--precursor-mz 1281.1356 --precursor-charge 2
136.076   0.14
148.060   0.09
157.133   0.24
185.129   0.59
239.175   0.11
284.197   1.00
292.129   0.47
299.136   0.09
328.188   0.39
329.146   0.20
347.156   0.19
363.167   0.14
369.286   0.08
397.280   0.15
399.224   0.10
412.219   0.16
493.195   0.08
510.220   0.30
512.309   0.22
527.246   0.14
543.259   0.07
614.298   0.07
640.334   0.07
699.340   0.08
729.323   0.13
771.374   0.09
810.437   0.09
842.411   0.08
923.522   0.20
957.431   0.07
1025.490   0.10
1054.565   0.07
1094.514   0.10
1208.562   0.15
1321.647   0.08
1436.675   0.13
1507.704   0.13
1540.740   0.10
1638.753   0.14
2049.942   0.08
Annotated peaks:
y1 +E: 148.060
y3 +QA: 347.156
y4 +Y: 510.220
y9: 1094.514
y10 +N: 1208.562
y11 +I: 1321.647
y12 +D: 1436.675
y13 +A: 1507.704
y14 +M: 1638.753
y18: 2049.942
y18 2+: 1025.490
b2 +AI: 185.129
b3 +V: 284.197
b4 +I: 397.280
b5 +D: 512.309
b8 +PSN: 810.437
b9 +L: 923.522
b10 +M: 1054.565
y3-H2O: 329.146
y4-NH3: 493.195
a2: 157.133
a4: 369.286
YQ internal: 292.129
PSN internal: 299.136
VID internal: 328.188
YQA internal: 363.167
PSNL internal: 412.219
PSNLM internal: 543.259
PSNLMA internal: 614.298
imm Y: 136.076
Best hit: AIVIDPSNLMADINKENNVYQAE, probability 0.99
Modified residues: none; Formula: C110H177N29O39S; Monoisotopic mass: 2560.2479 Da; Error: +3.4 ppm; From protein: Peptidase M1 membrane alanine aminopeptidase (Celly_1304, F0RH91); Residues: 597-619; Organism: Cellulophaga lytica; Observed mass: 2560.257 Da

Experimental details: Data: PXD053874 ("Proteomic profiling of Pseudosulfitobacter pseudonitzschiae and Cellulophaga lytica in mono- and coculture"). The study's record names Cellulophaga lytica and Pseudosulfitobacter pseudonitzschiae. The sample: material: cells from agar colonies; medium: RMAR agar (1.2% agar). The digest was prepared with trypsin. MS instrument: Orbitrap Exploris 480 | fragmentation: HCD.